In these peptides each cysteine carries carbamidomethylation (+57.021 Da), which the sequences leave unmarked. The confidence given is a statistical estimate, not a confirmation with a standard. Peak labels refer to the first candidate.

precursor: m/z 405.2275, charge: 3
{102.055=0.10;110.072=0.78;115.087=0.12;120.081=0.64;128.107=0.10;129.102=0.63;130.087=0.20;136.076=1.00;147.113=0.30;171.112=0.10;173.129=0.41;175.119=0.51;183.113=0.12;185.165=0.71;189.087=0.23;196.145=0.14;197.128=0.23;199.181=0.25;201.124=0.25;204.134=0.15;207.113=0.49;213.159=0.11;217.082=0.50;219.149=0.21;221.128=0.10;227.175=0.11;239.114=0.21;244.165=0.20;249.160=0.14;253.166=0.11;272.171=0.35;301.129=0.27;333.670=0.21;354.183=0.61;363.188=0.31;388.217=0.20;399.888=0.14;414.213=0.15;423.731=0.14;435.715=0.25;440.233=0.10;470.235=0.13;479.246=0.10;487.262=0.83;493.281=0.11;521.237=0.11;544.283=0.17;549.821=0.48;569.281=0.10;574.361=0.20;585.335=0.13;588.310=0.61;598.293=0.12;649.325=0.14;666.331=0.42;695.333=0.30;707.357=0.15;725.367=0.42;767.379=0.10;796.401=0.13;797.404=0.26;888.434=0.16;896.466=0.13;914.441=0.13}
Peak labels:
m/z 136.076: Y immonium
m/z 487.262: y4
m/z 110.072: H immonium
m/z 185.165: a2
m/z 354.183: y6-H2O++
m/z 588.310: y5
m/z 175.119: y1
m/z 725.367: y6
m/z 363.188: y6++
m/z 435.715: y7-H2O++
m/z 888.434: y7
m/z 414.213: internal-LYH
m/z 707.357: y6-H2O
m/z 470.235: y4-NH3
m/z 213.159: b2
Candidate: VILYHTPNTR 0.99
PTMs: none | Formula: C55H88N16O15 | Calculated monoisotopic mass: 1212.6615 Da | Intensity explained: 39% | Measured neutral mass: 1212.661 Da | Stretches of unproven order: V1-I2, P7-T9

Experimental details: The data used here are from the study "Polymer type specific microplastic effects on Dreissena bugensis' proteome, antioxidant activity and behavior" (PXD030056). Derived from Dreissena rostriformis bugensis. Sample conditions: material: digestive gland. Proteins were subjected to digestion with trypsin. The instrument in this experiment was Q Exactive HF-X.